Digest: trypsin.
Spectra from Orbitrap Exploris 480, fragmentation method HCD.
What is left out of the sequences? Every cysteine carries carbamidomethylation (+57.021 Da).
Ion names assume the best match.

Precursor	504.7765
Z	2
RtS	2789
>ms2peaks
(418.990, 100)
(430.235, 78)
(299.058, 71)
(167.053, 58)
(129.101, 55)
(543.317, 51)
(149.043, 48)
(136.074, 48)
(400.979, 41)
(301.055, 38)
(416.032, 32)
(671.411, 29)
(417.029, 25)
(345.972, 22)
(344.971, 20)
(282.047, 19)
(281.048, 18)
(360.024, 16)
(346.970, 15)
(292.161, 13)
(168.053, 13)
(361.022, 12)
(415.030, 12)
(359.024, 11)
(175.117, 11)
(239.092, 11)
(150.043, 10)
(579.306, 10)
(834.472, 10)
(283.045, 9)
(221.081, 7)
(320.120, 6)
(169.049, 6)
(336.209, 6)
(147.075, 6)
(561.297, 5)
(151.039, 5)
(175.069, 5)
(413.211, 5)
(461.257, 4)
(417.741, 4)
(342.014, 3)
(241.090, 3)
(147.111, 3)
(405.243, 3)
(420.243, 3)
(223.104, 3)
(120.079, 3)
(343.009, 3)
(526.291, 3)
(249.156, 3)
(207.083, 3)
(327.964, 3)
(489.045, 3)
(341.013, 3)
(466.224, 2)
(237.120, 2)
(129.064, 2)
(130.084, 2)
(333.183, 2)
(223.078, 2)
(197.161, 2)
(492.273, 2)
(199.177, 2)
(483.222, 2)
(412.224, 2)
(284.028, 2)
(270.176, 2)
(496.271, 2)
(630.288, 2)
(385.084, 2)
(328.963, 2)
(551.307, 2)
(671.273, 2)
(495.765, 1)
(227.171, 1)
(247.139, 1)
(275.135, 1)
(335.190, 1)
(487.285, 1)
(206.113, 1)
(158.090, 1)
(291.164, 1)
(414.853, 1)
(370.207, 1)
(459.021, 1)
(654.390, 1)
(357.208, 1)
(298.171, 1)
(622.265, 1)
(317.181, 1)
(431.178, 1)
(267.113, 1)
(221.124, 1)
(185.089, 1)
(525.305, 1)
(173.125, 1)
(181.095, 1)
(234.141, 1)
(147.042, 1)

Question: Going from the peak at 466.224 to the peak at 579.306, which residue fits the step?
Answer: Difference 113.082, in line with leucine or isoleucine (L/I) (residue mass 113.084).

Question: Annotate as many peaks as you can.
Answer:
175.117,y1
333.183,y3
430.235,y4
543.317,y5
671.411,y6
336.209,y6^2+
834.472,y7
417.741,y7^2+
461.257,y8^2+
175.069,b2
466.224,b4
579.306,b5
158.090,y1-NH3
412.224,y4-H2O
413.211,y4-NH3
525.305,y5-H2O
526.291,y5-NH3
654.390,y6-NH3
320.120,b3-H2O
561.297,b5-H2O
147.075,a2
551.307,a5
495.765,precursor-H2O^2+
298.171,internal LPS
405.243,internal YKL
492.273,internal SYKL
136.074,imm Y
496.271,precursor-H2O^2+ M+1

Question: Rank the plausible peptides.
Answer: SSYKLPSAR
Assignment confidence: 99%

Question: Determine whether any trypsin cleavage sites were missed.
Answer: 1 skipped, after K4.